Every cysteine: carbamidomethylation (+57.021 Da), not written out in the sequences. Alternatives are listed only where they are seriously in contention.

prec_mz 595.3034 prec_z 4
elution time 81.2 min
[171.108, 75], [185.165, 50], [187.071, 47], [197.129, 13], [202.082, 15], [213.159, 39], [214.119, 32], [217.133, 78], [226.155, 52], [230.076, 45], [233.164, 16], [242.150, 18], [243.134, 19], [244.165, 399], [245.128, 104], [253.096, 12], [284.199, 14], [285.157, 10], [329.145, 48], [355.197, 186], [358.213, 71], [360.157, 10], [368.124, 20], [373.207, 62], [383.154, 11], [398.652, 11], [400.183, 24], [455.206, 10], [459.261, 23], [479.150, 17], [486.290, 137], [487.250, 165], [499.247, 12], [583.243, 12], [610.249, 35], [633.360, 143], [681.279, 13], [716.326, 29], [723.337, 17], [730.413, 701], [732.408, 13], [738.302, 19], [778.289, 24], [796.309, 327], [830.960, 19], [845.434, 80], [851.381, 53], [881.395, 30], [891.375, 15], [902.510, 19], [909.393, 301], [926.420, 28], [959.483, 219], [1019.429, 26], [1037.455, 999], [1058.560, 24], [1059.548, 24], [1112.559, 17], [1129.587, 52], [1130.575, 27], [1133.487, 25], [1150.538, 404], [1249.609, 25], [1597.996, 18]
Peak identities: 244.17 (y2+ +PK); 373.21 (y3+ +E); 486.29 (y4+ +I); 633.36 (y5+ +F); 730.41 (y6+ +P); 845.43 (y7+ +D); 959.48 (y8+ +N); 1058.56 (y9+ +V); 1129.59 (y10+ +A); 187.07 (b2+ +N[Deamidated]A); 681.28 (b6+); 796.31 (b7+ +D); 398.65 (b7++); 909.39 (b8+ +I); 455.21 (b8++); 1037.46 (b9+ +Q); 1150.54 (b10+ +I); 1249.61 (b11+ +V); 226.16 (y2-H2O+); 355.20 (y3-H2O+); 1112.56 (y10-NH3+); 778.29 (b7-H2O+); 891.38 (b8-H2O+); 1019.43 (b9-H2O+); 881.40 (a8+); 185.17 (IV-CO internal); 202.08 (ND-CO internal); 213.16 (IV internal); 214.12 (VN internal); 217.13 (PF-CO internal); 230.08 (ND internal); 242.15 (IQ internal); 243.13 (IE internal); 245.13 (PF internal); 284.20 (IVA internal); 285.16 (AVN internal); 329.15 (VND internal); 358.21 (PFI internal); 360.16 (DPF internal); 400.18 (AVND internal)
Leading candidate: N[Deamidated]AIEHDDIQIVAVNDPFIEPK (98%)
Modified residues: deamidation on N1
Formula: C106H164N26O36
Calculated monoisotopic mass: 2377.1802 Da
Mass error: +1.8 ppm
Cleavages seen: 15 of 20
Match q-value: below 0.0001
From protein: Glyceraldehyde-3-phosphate dehydrogenase (GPD, Q8WZN0)
Location: 20-40
Residues the ladder does not order: N1-A2, I3-D6, P20-K21

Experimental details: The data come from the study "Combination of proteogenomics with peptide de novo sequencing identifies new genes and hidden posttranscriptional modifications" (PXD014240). The sample was obtained from Sordaria macrospora. Sample conditions: strain: R19027 (wild type); genotype: wild type; genome: PRJNA391581; material: mycelium; time: 7 days; medium: BMM liquid medium; method: trypsin digestion, pH 8. The protease used was trypsin.